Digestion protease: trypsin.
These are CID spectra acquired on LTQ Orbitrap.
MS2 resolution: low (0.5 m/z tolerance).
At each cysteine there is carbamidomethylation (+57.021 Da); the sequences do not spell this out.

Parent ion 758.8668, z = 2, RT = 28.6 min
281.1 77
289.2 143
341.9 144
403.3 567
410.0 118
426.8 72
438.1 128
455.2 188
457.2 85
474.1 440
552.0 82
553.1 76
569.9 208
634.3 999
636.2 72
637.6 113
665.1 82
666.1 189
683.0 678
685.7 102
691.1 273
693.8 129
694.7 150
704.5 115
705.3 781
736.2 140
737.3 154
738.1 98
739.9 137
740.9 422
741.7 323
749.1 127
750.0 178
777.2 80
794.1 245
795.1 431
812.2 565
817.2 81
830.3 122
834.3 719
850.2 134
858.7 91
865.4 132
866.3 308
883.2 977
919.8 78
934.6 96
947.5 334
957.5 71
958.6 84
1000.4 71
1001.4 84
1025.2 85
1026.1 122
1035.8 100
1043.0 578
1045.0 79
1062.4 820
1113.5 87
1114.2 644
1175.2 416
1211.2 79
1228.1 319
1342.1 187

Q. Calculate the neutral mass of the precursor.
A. 1515.719 Da. Working: subtract the proton mass 1.00728 from the m/z, then multiply by 2.

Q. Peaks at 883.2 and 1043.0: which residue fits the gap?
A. A residue mass of 160.0, that of cysteine (C) with carbamidomethylation, matches the observed gap of 159.8.

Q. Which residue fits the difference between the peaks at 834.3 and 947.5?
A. Peak-to-peak difference 113.2; matches leucine or isoleucine (L/I), residue mass 113.1.

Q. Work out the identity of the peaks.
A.
* 634.3 = y5
* 705.3 = y6
* 834.3 = y7
* 947.5 = y8
* 1062.4 = y9
* 1175.2 = y10
* 637.6 = y11^2+
* 694.7 = y12^2+
* 341.9 = b4
* 455.2 = b5
* 569.9 = b6
* 683.0 = b7
* 812.2 = b8
* 883.2 = b9
* 1043.0 = b10
* 1114.2 = b11
* 1228.1 = b12
* 817.2 = y7-NH3
* 438.1 = b5-NH3
* 552.0 = b6-H2O
* 665.1 = b7-H2O
* 666.1 = b7-NH3
* 794.1 = b8-H2O
* 1025.2 = b10-H2O
* 1211.2 = b12-NH3
* 426.8 = a5
* 474.1 = y4 or y8^2+

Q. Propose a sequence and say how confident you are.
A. GANVLDLEACANNR
Confidence: high
Not ruled out: none